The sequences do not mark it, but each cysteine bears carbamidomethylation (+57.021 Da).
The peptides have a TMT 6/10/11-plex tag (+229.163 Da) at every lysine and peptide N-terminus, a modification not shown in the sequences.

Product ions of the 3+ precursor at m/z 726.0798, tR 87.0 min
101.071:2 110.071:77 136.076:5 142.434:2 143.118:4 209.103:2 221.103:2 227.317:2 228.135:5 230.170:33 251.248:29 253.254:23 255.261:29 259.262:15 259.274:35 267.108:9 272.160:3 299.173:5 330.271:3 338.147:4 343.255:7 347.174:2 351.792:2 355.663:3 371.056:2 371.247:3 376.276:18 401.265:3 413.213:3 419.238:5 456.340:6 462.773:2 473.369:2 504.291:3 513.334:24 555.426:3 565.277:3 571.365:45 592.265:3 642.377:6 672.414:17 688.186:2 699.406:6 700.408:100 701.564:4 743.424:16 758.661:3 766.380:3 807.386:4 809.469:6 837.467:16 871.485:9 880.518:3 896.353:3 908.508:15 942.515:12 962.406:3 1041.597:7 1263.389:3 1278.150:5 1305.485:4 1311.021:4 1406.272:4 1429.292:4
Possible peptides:
- LIDEHAVQVAQTEHK (confidence 99%)
Mods: only the fixed ones; Chemical formula: C90[13C]8H160N24[15N]2O29; Calculated mass: 2175.2054 Da; Backbone bonds with an ion: 14 of 14; From protein: Transglutaminase-like domain-containing protein (MGAL_10B086807, A0A8B6H439); Organism: Mytilus galloprovincialis; Observed mass: 2175.218 Da
Annotated peaks:
b4: 700.408
H immonium: 110.071
b3: 571.365
whole tag: 230.170
y2: 513.334
y1: 376.276
a4: 672.414
y4: 743.424
b5: 837.467
b6: 908.508
y6: 942.515
internal EH: 267.108
y5: 871.485
b1: 343.255
y7: 1041.597
y3: 642.377
a5: 809.469
b2: 456.340
internal VQ: 228.135
b5(2+): 419.238
internal AVQ: 299.173
internal EHA: 338.147
b7(2+): 504.291
Q immonium: 101.071
internal HA: 209.103

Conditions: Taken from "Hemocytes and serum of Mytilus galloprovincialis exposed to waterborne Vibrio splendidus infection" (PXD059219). Sample origin: Mytilus galloprovincialis. Mediterranean mussels were challenged with waterborne Vibrio splendidus for 24 hours and hemolymph proteomes were compared with unchallenged controls. Hemocytes and serum were analysed separately, each as a TMT 10-plex of 5 control and 5 infected pools, fractionated into 8 high-pH fractions. The sample: run type: fraction series; material: hemocytes; tmt mix: 5 control and 5 Vibrio splendidus infected pools; fraction: high pH fraction 4. Proteolysis was carried out with trypsin. The experiment used LTQ Orbitrap Elite as its mass spectrometer.